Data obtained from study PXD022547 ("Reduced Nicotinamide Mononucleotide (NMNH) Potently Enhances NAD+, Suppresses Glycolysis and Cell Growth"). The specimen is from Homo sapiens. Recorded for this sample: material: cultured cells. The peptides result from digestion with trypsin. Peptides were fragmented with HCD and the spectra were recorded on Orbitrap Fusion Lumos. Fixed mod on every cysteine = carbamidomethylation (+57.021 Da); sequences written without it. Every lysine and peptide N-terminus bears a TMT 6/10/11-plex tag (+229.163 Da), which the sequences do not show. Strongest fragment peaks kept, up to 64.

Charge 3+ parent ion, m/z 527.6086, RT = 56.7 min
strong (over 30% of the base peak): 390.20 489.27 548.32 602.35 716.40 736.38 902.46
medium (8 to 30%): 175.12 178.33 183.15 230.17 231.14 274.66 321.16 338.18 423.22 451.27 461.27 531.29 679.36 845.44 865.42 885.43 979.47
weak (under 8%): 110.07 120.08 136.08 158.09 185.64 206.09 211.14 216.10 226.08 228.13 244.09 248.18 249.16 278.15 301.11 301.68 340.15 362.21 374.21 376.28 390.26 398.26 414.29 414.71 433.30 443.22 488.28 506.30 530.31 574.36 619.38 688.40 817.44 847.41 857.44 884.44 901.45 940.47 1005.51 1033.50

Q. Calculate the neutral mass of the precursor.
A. Subtract 1.00728 from the m/z and multiply the result by 3: 1579.804 Da.

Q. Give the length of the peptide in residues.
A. It has 11 residues.

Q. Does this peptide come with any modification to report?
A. Modifications to report: none.

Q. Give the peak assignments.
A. {"immonium Y": 136.08, "y1-NH3": 158.09, "y1": 175.12, "int(PI-CO)": 183.15, "int(PI)": 211.14, "int(NE-CO)": 216.10, "int(NE-H2O)": 226.08, "int(LN)": 228.13, "cleaved tag": 230.17, "int(NE)": 244.09, "y4^2": 274.66, "int(NEG)": 301.11, "y2-NH3": 321.16, "y2": 338.18, "a1": 362.21, "int(PIY)": 374.21, "b1": 390.20, "y3": 451.27, "a2": 461.27, "b2": 489.27, "y4-H2O": 530.31, "y4-NH3": 531.29, "y4": 548.32, "a3": 574.36, "b3": 602.35, "y5": 679.36, "a4": 688.40, "b4": 716.40, "y6": 736.38, "a5": 817.44, "b5": 845.44, "y7-H2O": 847.41, "y7": 865.42, "b6-H2O": 884.44, "b6-NH3": 885.43, "b6": 902.46, "y8": 979.47, "a7": 1005.51, "b7": 1033.50}

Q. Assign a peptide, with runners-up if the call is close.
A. CVLNEGMPIYR
Chance of being right: 99%

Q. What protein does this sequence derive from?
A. DnaJ homolog subfamily A member 1 (DNAJA1, P31689), residues 302 to 312.

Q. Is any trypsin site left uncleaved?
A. Zero.